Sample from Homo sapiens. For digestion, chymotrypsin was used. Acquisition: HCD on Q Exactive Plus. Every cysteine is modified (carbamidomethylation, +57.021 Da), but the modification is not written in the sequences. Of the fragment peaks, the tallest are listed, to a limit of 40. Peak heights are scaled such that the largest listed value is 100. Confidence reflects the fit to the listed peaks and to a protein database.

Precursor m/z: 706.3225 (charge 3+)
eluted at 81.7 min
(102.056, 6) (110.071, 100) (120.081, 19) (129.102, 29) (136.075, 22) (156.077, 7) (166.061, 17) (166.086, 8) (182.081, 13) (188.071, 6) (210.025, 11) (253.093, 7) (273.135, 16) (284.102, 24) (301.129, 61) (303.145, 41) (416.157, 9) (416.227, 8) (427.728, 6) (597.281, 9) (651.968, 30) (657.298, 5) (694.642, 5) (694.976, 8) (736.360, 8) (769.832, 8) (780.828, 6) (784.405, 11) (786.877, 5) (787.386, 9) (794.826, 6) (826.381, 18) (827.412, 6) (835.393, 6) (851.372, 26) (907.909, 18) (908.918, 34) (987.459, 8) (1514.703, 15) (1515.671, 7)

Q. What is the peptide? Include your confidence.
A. YHDETAQDEEDRVLIHF, 99%

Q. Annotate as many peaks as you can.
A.
* 166.086 = y1
* 303.145 = y2
* 416.227 = y3
* 736.360 = y12^2
* 786.877 = y13^2
* 908.918 = y15^2
* 651.968 = y16^3
* 301.129 = b2
* 416.157 = b3
* 794.826 = b13^2
* 851.372 = b14^2
* 907.909 = b15^2
* 273.135 = a2
* 253.093 = int(HD)
* 102.056 = imm E
* 110.071 = imm H
* 120.081 = imm F
* 136.075 = imm Y